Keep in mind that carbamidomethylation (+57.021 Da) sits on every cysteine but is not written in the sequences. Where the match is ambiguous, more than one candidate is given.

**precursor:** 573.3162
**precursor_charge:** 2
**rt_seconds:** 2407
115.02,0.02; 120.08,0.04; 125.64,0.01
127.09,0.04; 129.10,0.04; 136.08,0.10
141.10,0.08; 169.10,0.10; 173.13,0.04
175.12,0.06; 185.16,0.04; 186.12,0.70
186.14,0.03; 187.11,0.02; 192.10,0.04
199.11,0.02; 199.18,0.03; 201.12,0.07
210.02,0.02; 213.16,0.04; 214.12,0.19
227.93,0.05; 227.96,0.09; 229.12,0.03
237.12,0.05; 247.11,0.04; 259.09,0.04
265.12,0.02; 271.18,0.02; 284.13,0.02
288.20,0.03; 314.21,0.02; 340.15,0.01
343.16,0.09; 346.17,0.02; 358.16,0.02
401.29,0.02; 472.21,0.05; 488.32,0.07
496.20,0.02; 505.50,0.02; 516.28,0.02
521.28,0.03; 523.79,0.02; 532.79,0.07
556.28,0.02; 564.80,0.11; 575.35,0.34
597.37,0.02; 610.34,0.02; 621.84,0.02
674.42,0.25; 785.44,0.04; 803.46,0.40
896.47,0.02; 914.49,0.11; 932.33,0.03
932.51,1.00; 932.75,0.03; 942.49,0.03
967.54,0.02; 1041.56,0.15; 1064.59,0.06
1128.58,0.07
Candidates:
1. NVEEVSSLLR, 0.90
Molecular formula: C48H84N14O18
Cleavages seen: 8 of 9
Measured neutral mass: 1144.618 Da
Annotation: y1 +R 175.12 | y2 +L 288.20 | y3 +L 401.29 | y4 +S 488.32 | y5 +S 575.35 | y6 +V 674.42 | y7 +E 803.46 | y8 +E 932.51 | b2 +NV 214.12 | b3 +E 343.16 | b4 +E 472.21 | y2-NH3 271.18 | y7-H2O 785.44 | y8-H2O 914.49 | a2 186.12 | precursor-NH3^2 564.80 | internal-VS-H2O 169.10 | internal-SL-CO 173.13 | internal-VS 187.11 | internal-SL 201.12 | internal-VE 229.12 | internal-EE 259.09 | internal-SLL 314.21 | internal-VEE-H2O 340.15 | internal-VEE 358.16

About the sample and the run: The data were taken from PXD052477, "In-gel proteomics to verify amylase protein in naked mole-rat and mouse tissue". Species in the dataset: Mus musculus and Heterocephalus glaber. Recorded for this sample: extract: in-gel tryptic digest. Digestion: trypsin. For these measurements the instrument was Orbitrap Exploris 480 and fragmentation was done by HCD.